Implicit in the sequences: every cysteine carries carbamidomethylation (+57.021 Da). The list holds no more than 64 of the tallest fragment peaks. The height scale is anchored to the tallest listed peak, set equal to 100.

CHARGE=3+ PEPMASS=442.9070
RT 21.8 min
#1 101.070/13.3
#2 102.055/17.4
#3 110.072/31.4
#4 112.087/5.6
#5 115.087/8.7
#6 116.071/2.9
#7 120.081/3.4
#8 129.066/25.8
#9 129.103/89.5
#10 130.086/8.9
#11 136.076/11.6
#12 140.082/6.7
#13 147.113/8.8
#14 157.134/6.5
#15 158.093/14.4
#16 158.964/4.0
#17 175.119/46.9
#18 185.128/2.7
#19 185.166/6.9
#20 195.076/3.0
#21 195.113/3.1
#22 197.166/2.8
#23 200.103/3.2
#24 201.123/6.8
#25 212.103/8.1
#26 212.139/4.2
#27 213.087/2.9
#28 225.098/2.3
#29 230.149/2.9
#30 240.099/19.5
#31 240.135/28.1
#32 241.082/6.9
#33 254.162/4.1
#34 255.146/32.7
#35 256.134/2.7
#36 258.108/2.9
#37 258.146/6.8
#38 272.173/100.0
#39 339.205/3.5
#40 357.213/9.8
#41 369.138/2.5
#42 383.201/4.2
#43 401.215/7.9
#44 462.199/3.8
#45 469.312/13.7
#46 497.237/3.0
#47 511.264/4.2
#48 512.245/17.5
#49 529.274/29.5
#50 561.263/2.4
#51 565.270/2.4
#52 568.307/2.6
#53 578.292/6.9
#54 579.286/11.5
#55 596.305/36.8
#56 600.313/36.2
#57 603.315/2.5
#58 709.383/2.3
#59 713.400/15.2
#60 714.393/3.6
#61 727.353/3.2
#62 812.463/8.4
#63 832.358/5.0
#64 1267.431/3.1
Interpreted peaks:
- 175.119: y1
- 272.173: y2
- 401.215: y3
- 529.274: y4
- 600.313: y5
- 713.400: y6
- 812.463: y7
- 258.108: b2
- 158.093: y1-NH3
- 254.162: y2-H2O
- 255.146: y2-NH3
- 383.201: y3-H2O
- 511.264: y4-H2O
- 512.245: y4-NH3
- 256.134: y4-H2O^2
- 240.099: b2-H2O
- 241.082: b2-NH3
- 369.138: b3-H2O
- 497.237: b4-H2O
- 596.305: b5-H2O
- 709.383: b6-H2O
- 102.055: a1
- 157.134: LA-CO internal
- 185.128: LA internal
- 200.103: AQ internal
- 230.149: EK-CO internal
- 240.135: EK-H2O internal
- 258.146: EK internal
- 339.205: EKV-H2O internal
- 357.213: EKV internal
- 101.070: imm Q
- 112.087: imm R-NH3
Suggested sequence: EQEKVLAQEPR 99%
Mods: none; Mass error: +3.9 ppm; Protein match: CobW C-terminal domain-containing protein (HMPREF9195_02029, A0AA87TE72); Neutral mass: 1325.699 Da; Order not shown by the fragments: E1-Q2, E3-K4

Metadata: Sample conditions: material: cell pellet. Digest: trypsin. Instrument = Q Exactive.